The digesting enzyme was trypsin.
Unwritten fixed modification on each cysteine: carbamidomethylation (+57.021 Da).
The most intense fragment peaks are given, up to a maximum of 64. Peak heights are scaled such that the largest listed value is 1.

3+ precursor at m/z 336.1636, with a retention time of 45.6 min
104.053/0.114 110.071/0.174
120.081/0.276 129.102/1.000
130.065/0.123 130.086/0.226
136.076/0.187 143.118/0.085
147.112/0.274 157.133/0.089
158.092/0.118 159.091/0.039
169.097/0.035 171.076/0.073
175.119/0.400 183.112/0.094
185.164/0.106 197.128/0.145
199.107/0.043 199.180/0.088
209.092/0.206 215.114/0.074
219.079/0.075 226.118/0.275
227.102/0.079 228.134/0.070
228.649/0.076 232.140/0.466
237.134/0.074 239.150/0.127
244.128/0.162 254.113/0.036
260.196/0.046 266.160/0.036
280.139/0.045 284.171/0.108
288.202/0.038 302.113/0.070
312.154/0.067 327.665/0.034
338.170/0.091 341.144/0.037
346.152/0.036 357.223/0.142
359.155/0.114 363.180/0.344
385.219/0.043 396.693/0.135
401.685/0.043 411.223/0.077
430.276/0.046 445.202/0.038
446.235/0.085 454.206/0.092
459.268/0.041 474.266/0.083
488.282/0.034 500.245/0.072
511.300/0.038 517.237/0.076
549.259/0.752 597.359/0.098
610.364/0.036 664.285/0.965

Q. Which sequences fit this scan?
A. VDKDWMGR
Estimated probability: 99%

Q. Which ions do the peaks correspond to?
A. 104.053 = M immonium, 158.092 = y1-NH3, 159.091 = W immonium, 175.119 = y1, 215.114 = y2-NH3, 232.140 = y2, 346.152 = y3-NH3, 359.155 = DKD internal, 363.180 = y3, 396.693 = y6 2+, 445.202 = y7-H2O 2+, 454.206 = y7 2+, 549.259 = y4, 664.285 = y5

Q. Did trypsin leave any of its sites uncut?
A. Count: 1. Location: after K3.

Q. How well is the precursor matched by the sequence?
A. m/z calculated: 336.1640. Resulting error: -1.2 ppm.

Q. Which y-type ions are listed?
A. y1, y2, y3, y4, y5, y6 and y7.